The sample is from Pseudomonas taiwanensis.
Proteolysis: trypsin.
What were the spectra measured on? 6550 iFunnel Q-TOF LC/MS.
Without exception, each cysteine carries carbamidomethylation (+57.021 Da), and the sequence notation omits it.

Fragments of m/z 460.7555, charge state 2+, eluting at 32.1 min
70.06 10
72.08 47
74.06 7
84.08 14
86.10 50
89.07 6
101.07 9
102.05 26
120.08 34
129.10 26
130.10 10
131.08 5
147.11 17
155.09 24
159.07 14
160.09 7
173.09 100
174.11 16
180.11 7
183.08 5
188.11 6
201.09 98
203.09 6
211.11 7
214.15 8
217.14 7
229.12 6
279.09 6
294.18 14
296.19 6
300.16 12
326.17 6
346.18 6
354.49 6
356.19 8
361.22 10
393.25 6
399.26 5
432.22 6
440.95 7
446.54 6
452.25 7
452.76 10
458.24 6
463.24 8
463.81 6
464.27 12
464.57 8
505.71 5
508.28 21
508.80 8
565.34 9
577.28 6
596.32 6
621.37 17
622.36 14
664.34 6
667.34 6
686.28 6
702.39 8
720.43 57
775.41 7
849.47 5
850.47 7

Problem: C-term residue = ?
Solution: K = lysine.

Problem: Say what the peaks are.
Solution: y1 +K 147.11, y2 +F 294.18, y3 +V 393.25, y4 +D 508.28, y5 +I 621.37, y6 +V 720.43, y7 +E 849.47, b3 +AEV 300.16, y1-18 129.10, b2-18 183.08, a2 173.09, p-17^2+ 452.25, internal EV 229.12, V immonium 72.08, K-17 immonium 84.08, L/I immonium 86.10, E immonium 102.05, F immonium 120.08

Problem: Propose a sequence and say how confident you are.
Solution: AEVIDVFK
Probability: 0.99
Alternative assignments: -

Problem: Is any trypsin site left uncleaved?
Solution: Count: 0.